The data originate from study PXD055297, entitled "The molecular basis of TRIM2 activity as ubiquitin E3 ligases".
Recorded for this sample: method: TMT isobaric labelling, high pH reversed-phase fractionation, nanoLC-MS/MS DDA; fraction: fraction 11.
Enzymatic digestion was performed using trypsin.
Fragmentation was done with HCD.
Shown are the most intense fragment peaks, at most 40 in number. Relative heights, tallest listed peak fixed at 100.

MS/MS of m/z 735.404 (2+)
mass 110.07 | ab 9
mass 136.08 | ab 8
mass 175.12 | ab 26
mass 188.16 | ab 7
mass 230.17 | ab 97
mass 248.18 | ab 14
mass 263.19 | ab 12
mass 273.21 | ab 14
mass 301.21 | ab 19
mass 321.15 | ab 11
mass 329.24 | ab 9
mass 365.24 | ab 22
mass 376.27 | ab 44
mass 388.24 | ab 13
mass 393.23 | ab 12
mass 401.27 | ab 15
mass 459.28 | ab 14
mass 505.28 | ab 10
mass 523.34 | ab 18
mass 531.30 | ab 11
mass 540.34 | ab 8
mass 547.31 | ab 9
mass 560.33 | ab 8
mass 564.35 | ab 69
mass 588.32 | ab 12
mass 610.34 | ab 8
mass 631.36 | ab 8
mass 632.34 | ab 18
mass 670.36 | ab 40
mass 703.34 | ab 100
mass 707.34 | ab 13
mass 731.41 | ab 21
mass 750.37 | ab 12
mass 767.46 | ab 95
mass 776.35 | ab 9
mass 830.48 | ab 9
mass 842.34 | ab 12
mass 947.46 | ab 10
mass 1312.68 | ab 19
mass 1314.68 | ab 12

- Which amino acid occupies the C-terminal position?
  Lysine, written K.

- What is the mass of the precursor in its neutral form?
  1468.793 Da, where the mass equals 2 times (m/z − 1.00728).

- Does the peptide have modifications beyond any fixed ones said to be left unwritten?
  Yes, namely a TMT 6/10/11-plex tag on the N-terminus and a TMT 6/10/11-plex tag on K9.

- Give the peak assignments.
  376.27 [y1 +K(+229.16)], 523.34 [y2 +F], 767.46 [y4 +PF], 301.21 [b1 +(+229.16)-A], 388.24 [b2 +S], 459.28 [b3 +A], 588.32 [b4 +E], 703.34 [b5 +D], 947.46 [b7 +PF], 273.21 [a1], 560.33 [a4], 230.17 [whole tag]

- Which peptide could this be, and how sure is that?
  (+229.16)-ASAEDPFFK(+229.16)
How sure: confident
Other contenders: none found

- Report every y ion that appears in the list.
  y1, y2 and y4.